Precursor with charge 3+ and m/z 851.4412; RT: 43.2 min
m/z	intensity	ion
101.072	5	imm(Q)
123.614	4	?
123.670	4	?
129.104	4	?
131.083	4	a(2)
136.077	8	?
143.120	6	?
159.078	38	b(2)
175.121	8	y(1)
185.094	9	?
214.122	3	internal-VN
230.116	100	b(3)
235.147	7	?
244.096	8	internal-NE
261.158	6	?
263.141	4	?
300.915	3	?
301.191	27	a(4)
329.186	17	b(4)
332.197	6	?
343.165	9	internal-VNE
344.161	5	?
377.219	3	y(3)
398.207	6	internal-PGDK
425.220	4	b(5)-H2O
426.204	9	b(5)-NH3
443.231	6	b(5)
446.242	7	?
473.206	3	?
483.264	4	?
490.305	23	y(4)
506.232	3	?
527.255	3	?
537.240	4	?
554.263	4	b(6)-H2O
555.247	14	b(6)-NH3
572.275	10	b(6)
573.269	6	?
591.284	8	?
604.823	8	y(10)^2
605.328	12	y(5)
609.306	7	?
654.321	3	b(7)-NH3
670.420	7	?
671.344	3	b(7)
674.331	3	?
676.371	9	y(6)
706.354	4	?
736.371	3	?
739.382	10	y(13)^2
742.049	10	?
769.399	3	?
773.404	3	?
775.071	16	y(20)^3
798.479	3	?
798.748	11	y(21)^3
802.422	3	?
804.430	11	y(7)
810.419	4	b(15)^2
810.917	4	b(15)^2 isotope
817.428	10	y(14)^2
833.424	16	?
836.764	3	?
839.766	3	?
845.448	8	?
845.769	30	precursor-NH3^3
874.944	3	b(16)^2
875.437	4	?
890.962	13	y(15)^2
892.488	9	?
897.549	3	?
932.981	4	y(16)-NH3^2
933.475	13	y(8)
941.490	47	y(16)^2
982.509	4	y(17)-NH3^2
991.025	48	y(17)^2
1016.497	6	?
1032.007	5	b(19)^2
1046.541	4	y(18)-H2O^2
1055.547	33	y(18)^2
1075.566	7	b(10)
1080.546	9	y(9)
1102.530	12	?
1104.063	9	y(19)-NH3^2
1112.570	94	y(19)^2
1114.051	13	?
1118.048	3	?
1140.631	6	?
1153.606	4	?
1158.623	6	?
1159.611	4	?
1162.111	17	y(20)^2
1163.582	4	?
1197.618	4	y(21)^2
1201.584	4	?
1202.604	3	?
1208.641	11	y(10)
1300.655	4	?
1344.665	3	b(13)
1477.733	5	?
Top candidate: TGAVNEVTFRPGDKFEQADITTR (0.99)
Mods: none | Precursor mass error: +13.7 ppm | Intensity explained: 74% | Stretches of unproven order: T1-G2, P11-D13

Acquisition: Proteolysis: trypsin. Instrument: Q Exactive HF-X (fragmentation by HCD).